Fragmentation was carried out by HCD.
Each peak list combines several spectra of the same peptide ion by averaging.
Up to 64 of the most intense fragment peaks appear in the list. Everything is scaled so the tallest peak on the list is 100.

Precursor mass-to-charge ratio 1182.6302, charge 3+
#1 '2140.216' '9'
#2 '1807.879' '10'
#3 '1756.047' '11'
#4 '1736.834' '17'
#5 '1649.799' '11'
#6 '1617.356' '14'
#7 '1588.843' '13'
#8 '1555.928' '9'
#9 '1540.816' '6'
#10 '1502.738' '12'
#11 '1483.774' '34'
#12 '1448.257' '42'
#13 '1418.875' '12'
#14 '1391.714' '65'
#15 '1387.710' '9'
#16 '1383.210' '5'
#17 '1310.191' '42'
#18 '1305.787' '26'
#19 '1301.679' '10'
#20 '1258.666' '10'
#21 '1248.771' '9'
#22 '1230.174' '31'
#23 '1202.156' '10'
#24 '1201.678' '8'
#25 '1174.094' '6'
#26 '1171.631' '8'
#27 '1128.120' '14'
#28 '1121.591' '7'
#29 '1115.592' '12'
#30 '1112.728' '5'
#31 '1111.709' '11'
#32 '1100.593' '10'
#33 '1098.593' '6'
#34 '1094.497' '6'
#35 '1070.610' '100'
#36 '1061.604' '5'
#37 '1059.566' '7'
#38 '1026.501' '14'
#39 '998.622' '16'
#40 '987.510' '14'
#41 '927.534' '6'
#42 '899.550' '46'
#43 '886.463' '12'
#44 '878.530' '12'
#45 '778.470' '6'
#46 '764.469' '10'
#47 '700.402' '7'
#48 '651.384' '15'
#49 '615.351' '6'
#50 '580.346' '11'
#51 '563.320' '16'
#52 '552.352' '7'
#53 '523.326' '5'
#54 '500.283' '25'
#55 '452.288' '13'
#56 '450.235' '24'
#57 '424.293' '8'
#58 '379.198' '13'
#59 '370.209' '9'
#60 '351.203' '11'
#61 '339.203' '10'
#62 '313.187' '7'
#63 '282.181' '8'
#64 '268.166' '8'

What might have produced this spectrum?
LAQGPIALYC(+57.02)GFDPTADSLHLGHLVPLLC(+57.02)LKR (high, 99%)

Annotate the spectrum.
899.550: y7 | 998.622: y8 +V | 1111.709: y9 +L | 1248.771: y10 +H | 1305.787: y11 +G | 1418.875: y12 +L | 1555.928: y13 +H | 778.470: y13(2+) | 1756.047: y15 +SL | 878.530: y15(2+) | 2140.216: y19 | 1070.610: y19(2+) | 1128.120: y20(2+) +D | 1230.174: y22(2+) +GF | 1310.191: y23(2+) +C(+57.02) | 1391.714: y24(2+) +Y | 1448.257: y25(2+) +L | 1483.774: y26(2+) +A | 1588.843: y28(2+) +PI | 1617.356: y29(2+) +G | 313.187: b3 +LAQ | 370.209: b4 +G | 580.346: b6 +PI | 651.384: b7 +A | 764.469: b8 +L | 927.534: b9 +Y | 1061.604: y19-18(2+) | 1301.679: y23-17(2+) | 1383.210: y24-17(2+) | 450.235: b5-17 | 563.320: b6-17 | 552.352: a6 | 268.166: internal-GPI | 282.181: internal-PIA | 339.203: internal-GPIA | 1112.728: y9+i

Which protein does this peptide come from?
Tyrosine--tRNA ligase (tyrS, P0AGJ9), residues 29 to 60.

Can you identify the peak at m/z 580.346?
The signal at m/z 580.346 corresponds to b6, namely the first 6 residues (LAQGPI), charge 1+.

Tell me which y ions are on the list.
y7, y8, y9, y10, y11, y12, y13, y15, y19, y20, y22, y23, y24, y25, y26, y28 and y29.

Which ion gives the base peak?
m/z 1070.610 is y19(2+): the last 19 residues (PTADSLHLGHLVPLLCLKR), charge 2+.